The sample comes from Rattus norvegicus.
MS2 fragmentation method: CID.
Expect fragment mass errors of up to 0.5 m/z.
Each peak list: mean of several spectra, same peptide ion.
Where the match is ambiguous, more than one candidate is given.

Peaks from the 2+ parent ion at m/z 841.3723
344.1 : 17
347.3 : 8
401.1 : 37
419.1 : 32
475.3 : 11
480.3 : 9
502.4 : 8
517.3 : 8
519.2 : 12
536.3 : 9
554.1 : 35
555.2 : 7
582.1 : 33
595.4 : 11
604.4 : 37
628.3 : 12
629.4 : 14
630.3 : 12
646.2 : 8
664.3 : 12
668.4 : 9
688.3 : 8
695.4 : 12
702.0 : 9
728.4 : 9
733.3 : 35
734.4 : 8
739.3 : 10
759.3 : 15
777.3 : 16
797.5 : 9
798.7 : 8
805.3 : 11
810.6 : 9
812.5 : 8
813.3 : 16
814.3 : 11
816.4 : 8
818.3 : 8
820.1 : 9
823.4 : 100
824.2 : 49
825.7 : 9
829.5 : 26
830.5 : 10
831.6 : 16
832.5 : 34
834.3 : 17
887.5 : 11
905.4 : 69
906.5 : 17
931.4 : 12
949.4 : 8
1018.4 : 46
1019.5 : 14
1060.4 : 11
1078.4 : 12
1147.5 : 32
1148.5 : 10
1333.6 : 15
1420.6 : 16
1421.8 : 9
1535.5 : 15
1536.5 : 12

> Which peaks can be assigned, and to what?
905.4 y8 | 1018.4 y9 | 604.4 y5 | 733.3 y6 | 832.5 parent-H2O++ | 1147.5 y10 | 834.3 y7 | 906.5 y8 13C | 1420.6 y12 | 777.3 b6 | 759.3 b6-H2O | 1535.5 b13 | 1333.6 y11 | 1019.5 y9 13C | 1078.4 b9 | 664.3 b5 | 931.4 b8-H2O | 1536.5 b13 13C | 1060.4 b9-H2O | 475.3 y4 | 1148.5 y10 13C | 949.4 b8 | 734.4 y6 13C | 816.4 y7-H2O | 347.3 y3 | 646.2 b5-H2O

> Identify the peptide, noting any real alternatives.
C(cam)TSWELATEEQAEK, 99%

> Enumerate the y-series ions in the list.
y3, y4, y5, y6, y7, y8, y9, y10, y11 and y12.

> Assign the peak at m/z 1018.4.
m/z 1018.4 corresponds to y9, i.e. the last 9 residues (LATEEQAEK), charge 1+.

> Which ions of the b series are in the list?
b5, b6, b8, b9 and b13.

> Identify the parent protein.
Attractin (Atrn, Q99J86), residues 678 to 691.